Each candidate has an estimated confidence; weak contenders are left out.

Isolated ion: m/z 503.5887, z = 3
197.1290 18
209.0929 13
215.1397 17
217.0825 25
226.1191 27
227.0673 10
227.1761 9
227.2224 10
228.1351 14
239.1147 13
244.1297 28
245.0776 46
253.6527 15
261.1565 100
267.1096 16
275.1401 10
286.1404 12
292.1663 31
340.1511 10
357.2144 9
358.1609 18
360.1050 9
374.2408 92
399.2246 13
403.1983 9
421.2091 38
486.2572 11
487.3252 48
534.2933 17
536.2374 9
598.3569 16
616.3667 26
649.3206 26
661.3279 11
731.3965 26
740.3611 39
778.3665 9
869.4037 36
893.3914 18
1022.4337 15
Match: YKEIDEDEILNK
Confidence: 99%
Lower-ranked matches: none found
Modified residues: none | Elemental formula: C66H105N15O25 | Calculated monoisotopic mass: 1507.7406 Da | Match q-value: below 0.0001 | Residues the ladder does not order: Y1-K2, N11-K12
Assignments:
261.16: y2
374.24: y3
487.33: y4
245.08: DE internal
421.21: b3
292.17: b2
244.13: y2-NH3
731.40: y6
649.32: b5
616.37: y5
217.08: DE-CO internal
358.16: EID internal
893.39: b7
534.29: b4
598.36: y5-H2O
1022.43: b8
228.14: LN internal
486.26: KEID internal
340.15: EID-H2O internal
227.07: DE-H2O internal
275.14: b2-NH3
778.37: b6
403.20: b3-H2O
357.21: y3-NH3
227.18: IL internal
360.11: DED internal

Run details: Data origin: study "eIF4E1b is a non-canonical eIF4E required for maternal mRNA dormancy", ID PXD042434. Sample species: Danio rerio. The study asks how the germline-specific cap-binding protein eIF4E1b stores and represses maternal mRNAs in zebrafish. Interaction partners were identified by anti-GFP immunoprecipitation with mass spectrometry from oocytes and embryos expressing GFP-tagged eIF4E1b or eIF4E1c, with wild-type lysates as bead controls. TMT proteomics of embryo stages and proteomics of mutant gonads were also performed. Cleavage enzyme: trypsin. Note that fragmentation was by HCD.